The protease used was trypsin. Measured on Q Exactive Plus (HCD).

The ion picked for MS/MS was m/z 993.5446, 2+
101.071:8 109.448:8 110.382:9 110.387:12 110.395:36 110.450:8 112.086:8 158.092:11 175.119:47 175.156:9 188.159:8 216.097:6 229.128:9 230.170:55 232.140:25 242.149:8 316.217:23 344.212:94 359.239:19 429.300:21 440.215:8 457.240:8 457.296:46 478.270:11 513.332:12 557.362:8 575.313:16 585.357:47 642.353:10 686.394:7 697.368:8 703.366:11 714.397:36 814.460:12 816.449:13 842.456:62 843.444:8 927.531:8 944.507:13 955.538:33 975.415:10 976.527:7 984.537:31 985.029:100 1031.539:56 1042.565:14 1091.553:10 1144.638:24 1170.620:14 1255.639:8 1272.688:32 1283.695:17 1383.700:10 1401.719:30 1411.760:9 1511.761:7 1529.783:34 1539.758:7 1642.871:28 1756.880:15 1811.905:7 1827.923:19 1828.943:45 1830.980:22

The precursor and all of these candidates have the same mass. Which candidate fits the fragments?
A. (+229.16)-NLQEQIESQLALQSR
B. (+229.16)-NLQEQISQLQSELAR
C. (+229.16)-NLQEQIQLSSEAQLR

B, sequence (+229.16)-NLQEQISQLQSELAR. Counting the matched b and y ions gives 13 for A, 22 for B and 15 for C.

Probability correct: 99%
Matched peaks: [(985.029, "prec-17(2+)"), (344.212, "b1"), (842.456, "b5"), (1031.539, "y9"), (230.170, "intact tag"), (175.119, "y1"), (585.357, "b3"), (457.296, "b2"), (714.397, "b4"), (1529.783, "y13"), (955.538, "b6"), (1272.688, "y11"), (984.537, "prec-18(2+)"), (1401.719, "y12"), (1642.871, "y14"), (1144.638, "y10"), (316.217, "a1"), (429.300, "a2"), (359.239, "y3"), (1283.695, "b9"), (575.313, "y5"), (1170.620, "b8"), (1042.565, "b7"), (816.449, "y7"), (944.507, "y8"), (814.460, "a5"), (158.092, "y1-17"), (703.366, "y6"), (1383.700, "y12-18"), (229.128, "y2-17"), (1411.760, "b10"), (1255.639, "y11-17"), (697.368, "b4-17"), (101.071, "Imm-Q"), (112.086, "Imm-R-17"), (242.149, "int LQ"), (457.240, "int QISQ"), (557.362, "a3"), (1511.761, "y13-18"), (216.097, "int SQ")]